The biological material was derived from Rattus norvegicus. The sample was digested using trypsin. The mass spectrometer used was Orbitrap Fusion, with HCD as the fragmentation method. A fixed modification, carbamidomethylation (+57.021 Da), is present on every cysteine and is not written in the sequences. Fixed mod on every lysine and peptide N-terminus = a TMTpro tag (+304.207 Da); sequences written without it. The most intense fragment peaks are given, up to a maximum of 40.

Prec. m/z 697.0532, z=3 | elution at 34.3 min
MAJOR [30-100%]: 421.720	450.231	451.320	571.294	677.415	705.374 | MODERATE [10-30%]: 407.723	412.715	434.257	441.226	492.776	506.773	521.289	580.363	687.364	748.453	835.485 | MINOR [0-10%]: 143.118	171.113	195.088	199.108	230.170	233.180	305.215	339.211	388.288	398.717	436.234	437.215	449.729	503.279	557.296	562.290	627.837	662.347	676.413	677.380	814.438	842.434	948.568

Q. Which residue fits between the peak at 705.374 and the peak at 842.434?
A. Taking the difference yields 137.060, in agreement with histidine (H), residue mass 137.059.

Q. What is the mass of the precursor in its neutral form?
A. The m/z less the proton mass (1.00728), all multiplied by 3, is 2088.138 Da.

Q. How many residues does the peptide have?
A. 14 residues long.

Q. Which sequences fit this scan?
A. ESPSHGLELSAPEK
Reliability: 99%

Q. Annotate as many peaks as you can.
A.
int. GL-CO 143.118
int. GL 171.113
int. HG 195.088
tag ion 305.215
y3++ 339.211
b5-H2O++ 412.715
b5++ 421.720
b1 434.257
int. HGLE 437.215
b6-H2O++ 441.226
b6++ 450.231
y1 451.320
b2-H2O 503.279
b7++ 506.773
b2 521.289
b8-H2O++ 562.290
b8++ 571.294
y2 580.363
b9++ 627.837
b10-H2O++ 662.347
a4 677.380
y3 677.415
b4-H2O 687.364
b4 705.374
y4 748.453
a5 814.438
y5 835.485
b5 842.434
y6 948.568

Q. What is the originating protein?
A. Long-chain-fatty-acid--CoA ligase ACSBG1 (Acsbg1, Q924N5), residues 52 to 65.

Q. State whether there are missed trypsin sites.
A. No.

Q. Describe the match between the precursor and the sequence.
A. Compared with the calculated m/z (697.0522), the error amounts to +1.4 ppm.

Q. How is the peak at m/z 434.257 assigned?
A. The peak at m/z 434.257 is the ion b1, which here means the first residue (E), charge 1+.